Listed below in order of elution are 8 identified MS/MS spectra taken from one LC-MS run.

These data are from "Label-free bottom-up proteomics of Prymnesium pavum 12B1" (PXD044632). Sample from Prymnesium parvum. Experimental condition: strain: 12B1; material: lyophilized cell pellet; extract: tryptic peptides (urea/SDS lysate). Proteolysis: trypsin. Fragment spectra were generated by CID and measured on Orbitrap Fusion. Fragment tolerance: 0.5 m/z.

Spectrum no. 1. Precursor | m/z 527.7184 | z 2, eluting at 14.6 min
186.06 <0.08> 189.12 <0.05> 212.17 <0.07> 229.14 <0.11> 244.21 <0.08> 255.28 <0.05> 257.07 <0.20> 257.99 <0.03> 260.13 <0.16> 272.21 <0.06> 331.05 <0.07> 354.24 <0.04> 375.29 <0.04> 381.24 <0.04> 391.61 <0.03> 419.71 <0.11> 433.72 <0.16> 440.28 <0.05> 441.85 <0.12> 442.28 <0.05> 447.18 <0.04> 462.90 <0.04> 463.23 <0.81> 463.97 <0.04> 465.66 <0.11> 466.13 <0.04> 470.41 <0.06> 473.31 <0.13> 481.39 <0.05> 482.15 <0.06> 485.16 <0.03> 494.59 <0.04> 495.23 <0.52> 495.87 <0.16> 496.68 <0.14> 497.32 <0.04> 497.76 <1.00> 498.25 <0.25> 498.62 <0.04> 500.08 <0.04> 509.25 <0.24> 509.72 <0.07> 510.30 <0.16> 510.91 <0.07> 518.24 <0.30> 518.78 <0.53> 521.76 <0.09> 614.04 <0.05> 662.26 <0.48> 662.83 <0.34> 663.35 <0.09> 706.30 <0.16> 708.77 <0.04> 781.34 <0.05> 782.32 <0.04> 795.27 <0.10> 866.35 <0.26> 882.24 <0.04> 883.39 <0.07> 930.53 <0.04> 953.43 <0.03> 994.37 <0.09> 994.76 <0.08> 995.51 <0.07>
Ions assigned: 189.12 -> b2, 260.13 -> y2, 331.05 -> b3-H2O, 375.29 -> y3, 433.72 -> y7(2+), 473.31 -> y4-NH3, 518.78 -> p-H2O(2+), 662.26 -> b6-H2O, 706.30 -> y6, 795.27 -> b7, 866.35 -> y7, 953.43 -> y8
Putative IDs:
  TSC(cam)TDDDLK (confidence 0.98)
Mods: carbamidomethylation on C3 | Theoretical neutral mass: 1053.4285 Da | Bond coverage: 5 of 8 | Protein match: Heterokaryon incompatibility domain-containing protein (AB1Y20_018942, A0AB34JPV5) | Protein positions: 862-870 | Organism: Prymnesium parvum

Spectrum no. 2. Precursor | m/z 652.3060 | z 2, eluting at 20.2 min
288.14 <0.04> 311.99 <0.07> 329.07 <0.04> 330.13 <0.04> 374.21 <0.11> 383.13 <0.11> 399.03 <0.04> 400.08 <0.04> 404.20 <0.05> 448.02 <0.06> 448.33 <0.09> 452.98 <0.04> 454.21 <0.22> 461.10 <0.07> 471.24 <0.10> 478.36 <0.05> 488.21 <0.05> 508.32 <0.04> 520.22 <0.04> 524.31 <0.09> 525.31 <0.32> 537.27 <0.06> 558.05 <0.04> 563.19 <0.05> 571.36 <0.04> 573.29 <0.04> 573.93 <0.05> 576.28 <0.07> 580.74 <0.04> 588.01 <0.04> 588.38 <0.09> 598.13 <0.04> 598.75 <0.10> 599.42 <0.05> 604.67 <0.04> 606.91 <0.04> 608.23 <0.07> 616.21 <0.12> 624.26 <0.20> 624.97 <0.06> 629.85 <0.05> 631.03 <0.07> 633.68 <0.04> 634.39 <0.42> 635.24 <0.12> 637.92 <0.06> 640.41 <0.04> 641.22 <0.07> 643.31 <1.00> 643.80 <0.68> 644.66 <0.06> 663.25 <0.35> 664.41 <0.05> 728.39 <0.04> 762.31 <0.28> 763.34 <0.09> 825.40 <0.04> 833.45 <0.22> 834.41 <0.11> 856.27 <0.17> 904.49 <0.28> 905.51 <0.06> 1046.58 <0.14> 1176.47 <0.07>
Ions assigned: 311.99 -> b3-NH3, 383.13 -> b4-NH3, 400.08 -> b4, 404.20 -> y4, 454.21 -> b5-NH3, 461.10 -> y5, 471.24 -> b5, 524.31 -> b6-H2O, 525.31 -> b6-NH3, 576.28 -> y6, 588.38 -> y13(2+), 624.26 -> b7-NH3, 641.22 -> b7, 643.31 -> p-H2O(2+), 663.25 -> y7, 664.41 -> y7 isotope, 728.39 -> b8, 762.31 -> y8, 763.34 -> y8 isotope, 825.40 -> b9-H2O, 833.45 -> y9, 834.41 -> y9 isotope, 904.49 -> y10, 905.51 -> y10 isotope, 1046.58 -> y12
Putative IDs:
  QEAAAAVSDGGAEK (confidence 0.99)
Mods: none | Theoretical neutral mass: 1302.6052 Da | Bond coverage: 9 of 13 | Protein match: Uncharacterized protein (AB1Y20_008643, A0AB34ITU3) | Protein positions: 324-337 | Organism: Prymnesium parvum

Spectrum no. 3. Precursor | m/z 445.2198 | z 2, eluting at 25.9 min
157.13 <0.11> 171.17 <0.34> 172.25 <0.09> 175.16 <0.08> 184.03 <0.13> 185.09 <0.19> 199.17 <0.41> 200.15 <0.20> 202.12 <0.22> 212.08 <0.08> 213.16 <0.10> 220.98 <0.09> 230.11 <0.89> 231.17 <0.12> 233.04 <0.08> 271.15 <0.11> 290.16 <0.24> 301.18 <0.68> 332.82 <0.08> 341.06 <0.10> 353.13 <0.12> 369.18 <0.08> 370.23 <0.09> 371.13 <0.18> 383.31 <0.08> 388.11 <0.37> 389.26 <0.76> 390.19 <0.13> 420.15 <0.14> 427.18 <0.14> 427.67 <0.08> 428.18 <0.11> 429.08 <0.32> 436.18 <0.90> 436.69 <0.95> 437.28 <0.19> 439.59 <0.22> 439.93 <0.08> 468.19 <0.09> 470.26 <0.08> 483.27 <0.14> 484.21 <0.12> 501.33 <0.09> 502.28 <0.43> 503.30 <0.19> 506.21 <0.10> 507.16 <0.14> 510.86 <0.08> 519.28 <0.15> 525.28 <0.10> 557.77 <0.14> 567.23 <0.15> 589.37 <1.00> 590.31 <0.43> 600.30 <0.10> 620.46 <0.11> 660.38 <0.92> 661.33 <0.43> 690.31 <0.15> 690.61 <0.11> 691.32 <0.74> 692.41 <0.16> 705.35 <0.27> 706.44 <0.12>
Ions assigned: 157.13 -> y1-H2O, 175.16 -> y1, 202.12 -> a2, 212.08 -> b2-H2O, 213.16 -> b2-NH3, 230.11 -> b2, 290.16 -> y2, 301.18 -> b3, 371.13 -> b4-NH3 or y3-H2O, 388.11 -> b4, 389.26 -> y3, 390.19 -> y3 isotope, 436.18 -> p-H2O(2+), 483.27 -> b5-H2O, 501.33 -> b5, 502.28 -> y4, 503.30 -> y4 isotope, 589.37 -> y5, 590.31 -> y5 isotope, 600.30 -> b6, 660.38 -> y6, 661.33 -> y6 isotope
Putative IDs:
  NDASLVDR (confidence 0.99)
Mods: none | Theoretical neutral mass: 888.4301 Da | Bond coverage: 6 of 7 | Protein match: Annexin (AB1Y20_001796, A0AB34KEK0) | Protein positions: 550-557 | Organism: Prymnesium parvum

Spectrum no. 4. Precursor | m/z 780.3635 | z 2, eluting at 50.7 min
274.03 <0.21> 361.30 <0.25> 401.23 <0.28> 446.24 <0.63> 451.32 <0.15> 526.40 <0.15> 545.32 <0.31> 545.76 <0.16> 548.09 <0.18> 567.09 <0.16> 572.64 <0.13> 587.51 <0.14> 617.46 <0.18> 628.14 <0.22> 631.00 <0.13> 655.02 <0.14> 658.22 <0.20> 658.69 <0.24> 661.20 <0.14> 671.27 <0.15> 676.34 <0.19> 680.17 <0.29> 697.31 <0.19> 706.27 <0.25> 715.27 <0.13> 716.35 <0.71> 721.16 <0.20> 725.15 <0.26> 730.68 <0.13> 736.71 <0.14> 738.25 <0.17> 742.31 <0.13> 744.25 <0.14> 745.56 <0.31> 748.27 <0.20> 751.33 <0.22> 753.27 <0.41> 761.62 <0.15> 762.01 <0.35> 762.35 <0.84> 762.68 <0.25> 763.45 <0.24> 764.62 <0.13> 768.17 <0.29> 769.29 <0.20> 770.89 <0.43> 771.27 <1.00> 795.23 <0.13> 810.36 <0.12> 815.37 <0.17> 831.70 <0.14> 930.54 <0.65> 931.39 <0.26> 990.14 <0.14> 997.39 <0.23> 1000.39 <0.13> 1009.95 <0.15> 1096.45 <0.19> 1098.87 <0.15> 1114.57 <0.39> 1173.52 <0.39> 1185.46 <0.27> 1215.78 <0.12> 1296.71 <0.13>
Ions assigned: 446.24 -> y4, 545.32 -> y5, 587.51 -> y13(2+), 658.22 -> y6, 744.25 -> b9, 745.56 -> y7, 771.27 -> p-H2O(2+), 815.37 -> b10, 930.54 -> y10, 931.39 -> y10 isotope, 997.39 -> b12-H2O, 1096.45 -> b13-H2O, 1114.57 -> b13, 1173.52 -> y13, 1185.46 -> b14, 1296.71 -> b15-H2O
Putative IDs:
  AEGEGGEGGASLVAEAR (confidence 0.99)
Mods: none | Theoretical neutral mass: 1558.7223 Da | Bond coverage: 8 of 16 | Protein match: Uncharacterized protein (AB1Y20_006355, A0AB34J312) | Protein positions: 150-166 | Organism: Prymnesium parvum

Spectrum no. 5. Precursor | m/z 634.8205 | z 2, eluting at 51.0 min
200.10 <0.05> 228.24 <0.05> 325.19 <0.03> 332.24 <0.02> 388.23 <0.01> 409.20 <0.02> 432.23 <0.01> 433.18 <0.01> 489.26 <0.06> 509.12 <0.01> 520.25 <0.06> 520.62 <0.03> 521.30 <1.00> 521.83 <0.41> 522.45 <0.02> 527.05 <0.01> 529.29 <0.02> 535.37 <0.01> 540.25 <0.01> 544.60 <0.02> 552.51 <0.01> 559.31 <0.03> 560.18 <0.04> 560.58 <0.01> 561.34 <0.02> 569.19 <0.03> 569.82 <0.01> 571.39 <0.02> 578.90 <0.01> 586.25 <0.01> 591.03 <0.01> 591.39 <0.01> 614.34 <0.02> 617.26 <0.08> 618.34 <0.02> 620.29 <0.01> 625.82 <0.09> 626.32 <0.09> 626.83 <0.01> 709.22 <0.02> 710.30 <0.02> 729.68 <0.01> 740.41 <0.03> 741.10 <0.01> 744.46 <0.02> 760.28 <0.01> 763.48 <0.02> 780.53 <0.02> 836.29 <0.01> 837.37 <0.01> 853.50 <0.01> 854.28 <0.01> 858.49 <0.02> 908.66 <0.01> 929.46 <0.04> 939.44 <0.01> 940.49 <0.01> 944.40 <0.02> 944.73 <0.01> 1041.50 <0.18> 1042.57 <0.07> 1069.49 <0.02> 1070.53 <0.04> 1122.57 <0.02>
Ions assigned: 200.10 -> a2, 228.24 -> b2, 325.19 -> b3, 489.26 -> y4, 521.30 -> y10(2+), 560.18 -> y5, 625.82 -> p-H2O(2+), 780.53 -> b8, 944.40 -> y9, 1041.50 -> y10, 1042.57 -> y10 isotope
Putative IDs:
  NLPPSSIAGPC(cam)R (confidence 0.99)
Mods: carbamidomethylation on C11 | Theoretical neutral mass: 1267.6343 Da | Bond coverage: 4 of 11 | Protein match: 60S ribosomal protein L35a (AB1Y20_010896, A0AB34ISS4) | Protein positions: 92-103 | Organism: Prymnesium parvum

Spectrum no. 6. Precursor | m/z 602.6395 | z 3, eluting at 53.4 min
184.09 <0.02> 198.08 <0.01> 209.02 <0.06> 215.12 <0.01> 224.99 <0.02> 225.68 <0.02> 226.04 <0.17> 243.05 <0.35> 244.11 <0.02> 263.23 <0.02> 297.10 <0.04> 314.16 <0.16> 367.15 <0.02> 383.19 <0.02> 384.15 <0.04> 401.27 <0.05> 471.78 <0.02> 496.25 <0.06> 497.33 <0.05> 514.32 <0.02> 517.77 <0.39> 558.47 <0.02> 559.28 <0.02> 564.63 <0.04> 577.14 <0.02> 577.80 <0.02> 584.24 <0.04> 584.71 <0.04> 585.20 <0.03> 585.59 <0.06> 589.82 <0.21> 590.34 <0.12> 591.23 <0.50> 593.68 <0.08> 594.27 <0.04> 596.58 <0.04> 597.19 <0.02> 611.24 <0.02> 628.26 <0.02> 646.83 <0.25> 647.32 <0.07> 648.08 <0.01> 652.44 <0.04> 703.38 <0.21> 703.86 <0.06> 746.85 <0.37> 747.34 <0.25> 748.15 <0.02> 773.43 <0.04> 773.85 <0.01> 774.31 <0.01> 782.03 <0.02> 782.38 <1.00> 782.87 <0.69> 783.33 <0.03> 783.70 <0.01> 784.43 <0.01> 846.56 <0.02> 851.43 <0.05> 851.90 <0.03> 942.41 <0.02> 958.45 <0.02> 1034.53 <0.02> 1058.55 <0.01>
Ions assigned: 226.04 -> b2-NH3, 243.05 -> b2, 297.10 -> b3-NH3, 314.16 -> b3, 384.15 -> b4-NH3, 401.27 -> b4, 496.25 -> b5-H2O, 577.80 -> b11(2+), 589.82 -> y10(2+), 611.24 -> b6-NH3, 628.26 -> b6, 646.83 -> y11(2+), 652.44 -> y5, 703.38 -> y12(2+), 746.85 -> y13(2+), 782.38 -> y14(2+), 846.56 -> y15(2+)
Putative IDs:
  NQASLNPTNTIYDAKR (confidence 0.99)
Mods: none | Theoretical neutral mass: 1804.9068 Da | Bond coverage: 7 of 15 | Protein match: Uncharacterized protein (AB1Y20_014575, A0AB34IES0) | Protein positions: 77-92 | Organism: Prymnesium parvum

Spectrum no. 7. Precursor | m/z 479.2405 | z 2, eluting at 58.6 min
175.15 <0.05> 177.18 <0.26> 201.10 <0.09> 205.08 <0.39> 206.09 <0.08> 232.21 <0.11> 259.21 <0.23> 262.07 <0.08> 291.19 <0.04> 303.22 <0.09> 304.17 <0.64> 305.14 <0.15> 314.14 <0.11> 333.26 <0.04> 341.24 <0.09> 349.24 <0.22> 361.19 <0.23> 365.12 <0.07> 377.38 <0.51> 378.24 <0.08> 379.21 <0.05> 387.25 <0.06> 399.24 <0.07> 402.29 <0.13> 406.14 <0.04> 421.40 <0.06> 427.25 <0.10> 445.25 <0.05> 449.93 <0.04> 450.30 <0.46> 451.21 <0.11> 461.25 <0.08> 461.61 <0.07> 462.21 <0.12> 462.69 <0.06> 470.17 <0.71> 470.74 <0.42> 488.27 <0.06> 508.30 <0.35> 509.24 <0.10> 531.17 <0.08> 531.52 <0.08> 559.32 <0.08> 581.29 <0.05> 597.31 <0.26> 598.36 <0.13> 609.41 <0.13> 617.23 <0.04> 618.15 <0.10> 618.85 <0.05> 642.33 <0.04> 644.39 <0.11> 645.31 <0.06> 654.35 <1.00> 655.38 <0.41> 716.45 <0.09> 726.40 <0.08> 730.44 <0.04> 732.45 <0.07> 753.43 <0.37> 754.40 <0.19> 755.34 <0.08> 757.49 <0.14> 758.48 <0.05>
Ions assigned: 175.15 -> y1, 177.18 -> a2, 205.08 -> b2, 262.07 -> y2, 304.17 -> b3, 333.26 -> a4, 349.24 -> y3, 361.19 -> b4, 377.38 -> y7(2+), 450.30 -> y4, 451.21 -> y4 isotope, 470.17 -> p-H2O(2+), 508.30 -> b5, 509.24 -> b5 isotope, 597.31 -> y5, 598.36 -> y5 isotope, 609.41 -> b6, 654.35 -> y6, 655.38 -> y6 isotope, 753.43 -> y7, 754.40 -> y7 isotope
Putative IDs:
  GFVGFTSSR (confidence 0.99)
Mods: none | Theoretical neutral mass: 956.4716 Da | Bond coverage: 7 of 8 | Protein match: RRM domain-containing protein (AB1Y20_020660, A0AB34JY25) | Protein positions: 68-76 | Organism: Prymnesium parvum

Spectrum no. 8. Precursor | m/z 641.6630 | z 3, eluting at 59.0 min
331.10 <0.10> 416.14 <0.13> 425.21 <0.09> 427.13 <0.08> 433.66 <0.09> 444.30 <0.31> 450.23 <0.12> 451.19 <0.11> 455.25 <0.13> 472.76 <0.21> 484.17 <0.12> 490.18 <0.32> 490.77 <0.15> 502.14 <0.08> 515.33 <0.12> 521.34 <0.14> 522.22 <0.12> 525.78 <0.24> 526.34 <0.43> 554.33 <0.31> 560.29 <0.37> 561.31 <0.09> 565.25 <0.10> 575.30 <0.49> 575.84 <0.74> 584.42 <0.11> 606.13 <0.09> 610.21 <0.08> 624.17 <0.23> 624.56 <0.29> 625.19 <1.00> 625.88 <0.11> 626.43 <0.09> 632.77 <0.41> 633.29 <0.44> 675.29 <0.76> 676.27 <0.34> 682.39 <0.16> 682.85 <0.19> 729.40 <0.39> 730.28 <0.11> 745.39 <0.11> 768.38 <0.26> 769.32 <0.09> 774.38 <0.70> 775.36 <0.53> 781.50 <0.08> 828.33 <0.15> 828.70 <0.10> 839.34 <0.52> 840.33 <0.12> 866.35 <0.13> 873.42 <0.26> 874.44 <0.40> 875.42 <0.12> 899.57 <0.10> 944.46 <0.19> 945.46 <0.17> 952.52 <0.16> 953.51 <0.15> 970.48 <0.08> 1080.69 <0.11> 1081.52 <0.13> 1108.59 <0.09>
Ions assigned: 433.66 -> b9(2+), 472.76 -> y8(2+), 490.18 -> b10(2+), 525.78 -> b11(2+), 560.29 -> y4, 561.31 -> y4 isotope, 575.30 -> b12(2+), 610.21 -> b6, 625.19 -> b13(2+), 675.29 -> y5, 676.27 -> y5 isotope, 682.85 -> b14(2+), 774.38 -> y6, 866.35 -> b9, 873.42 -> y7, 944.46 -> y8
Putative IDs:
  IGRPADAGQIAVVDPQC(cam)R (confidence 0.90)
Mods: carbamidomethylation on C17 | Theoretical neutral mass: 1921.9792 Da | Bond coverage: 7 of 17 | Protein match: DNA damage-binding protein 1 (AB1Y20_020120, A0AB34JTS6) | Protein positions: 110-127 | Organism: Prymnesium parvum